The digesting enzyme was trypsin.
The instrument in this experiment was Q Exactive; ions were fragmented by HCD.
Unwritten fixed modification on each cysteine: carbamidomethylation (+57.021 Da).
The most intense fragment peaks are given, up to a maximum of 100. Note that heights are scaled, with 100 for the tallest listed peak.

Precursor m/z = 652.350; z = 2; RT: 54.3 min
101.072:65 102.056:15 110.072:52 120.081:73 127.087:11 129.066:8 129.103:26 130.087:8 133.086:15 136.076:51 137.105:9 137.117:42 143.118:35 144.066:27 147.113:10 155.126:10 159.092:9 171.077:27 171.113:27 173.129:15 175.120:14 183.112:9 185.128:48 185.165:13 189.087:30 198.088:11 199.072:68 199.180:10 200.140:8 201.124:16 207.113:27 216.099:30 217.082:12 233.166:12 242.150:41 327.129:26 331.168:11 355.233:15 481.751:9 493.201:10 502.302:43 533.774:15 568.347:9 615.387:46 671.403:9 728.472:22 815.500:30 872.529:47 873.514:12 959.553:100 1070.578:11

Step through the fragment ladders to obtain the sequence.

Given a precursor m/z of 652.350 and a charge of 2+, the neutral mass equals 1302.685 Da.

y series from the C-terminal end, starting value H2O + H+ (19.018):
y1 185.128: +166.110 = R(+10.01)
y2 242.150: +57.022 = G
y3 355.233: +113.083 = L/I
y4 502.302: +147.069 = F
y5 615.387: +113.085 = L/I
y6 728.472: +113.085 = L/I
y7 815.500: +87.028 = S
y8 872.529: +57.029 = G
y9 959.553: +87.024 = S
Remaining mass between the last y ion and MH+: 344.14 = a stretch of undetermined residues

Partial sequence: (344.14 Da)SGSLLFLGR[Label:13C(6)15N(4)]. Any L could be I.

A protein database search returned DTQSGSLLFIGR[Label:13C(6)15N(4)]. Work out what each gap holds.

344.14: DTQ, 344.133 by calculation
Whole peptide: calculated 1302.681 Da, measured 1302.685.

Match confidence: confident, 99%
Assignments:
immonium Q	101.072
immonium F	120.081
internal IG-28	143.118
internal IG	171.113
internal SL-28	173.129
internal SL-18	183.112
y1	185.128
a2	189.087
internal QS-18	198.088
b2-18	199.072
internal SL	201.124
internal QS	216.099
b2	217.082
y2	242.150
b3-18	327.129
y3	355.233
y4	502.302
y5	615.387
y6	728.472
y7	815.500
y8	872.529
y9	959.553
y10-17	1070.578